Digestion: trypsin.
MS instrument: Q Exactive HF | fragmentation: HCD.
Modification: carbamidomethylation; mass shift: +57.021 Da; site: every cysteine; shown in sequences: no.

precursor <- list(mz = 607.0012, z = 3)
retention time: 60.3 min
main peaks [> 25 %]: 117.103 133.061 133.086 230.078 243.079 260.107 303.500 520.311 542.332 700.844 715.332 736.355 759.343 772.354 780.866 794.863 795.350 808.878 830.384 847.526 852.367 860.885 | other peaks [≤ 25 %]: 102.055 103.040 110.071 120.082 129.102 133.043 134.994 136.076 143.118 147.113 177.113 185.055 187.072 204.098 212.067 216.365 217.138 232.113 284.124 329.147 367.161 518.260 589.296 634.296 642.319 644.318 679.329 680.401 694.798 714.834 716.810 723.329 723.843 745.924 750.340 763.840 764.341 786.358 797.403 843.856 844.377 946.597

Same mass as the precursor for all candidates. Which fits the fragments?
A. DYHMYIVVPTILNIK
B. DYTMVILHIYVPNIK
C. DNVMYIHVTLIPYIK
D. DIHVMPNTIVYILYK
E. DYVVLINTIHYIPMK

Answer: C
The counts of b and y ions that match are 1 for A, 2 for B, 9 for C, 2 for D and 1 for E.

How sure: almost certain
Fragment annotation: 110.071 (imm(H)) | 129.102 (y(1)-H2O) | 136.076 (imm(Y)) | 147.113 (y(1)) | 212.067 (b(2)-H2O) | 230.078 (b(2)) | 329.147 (b(3)) | 520.311 (y(4)) | 542.332 (y(9)²⁺) | 680.401 (y(11)²⁺) | 745.924 (y(12)²⁺) | 847.526 (y(7)) | 946.597 (y(8))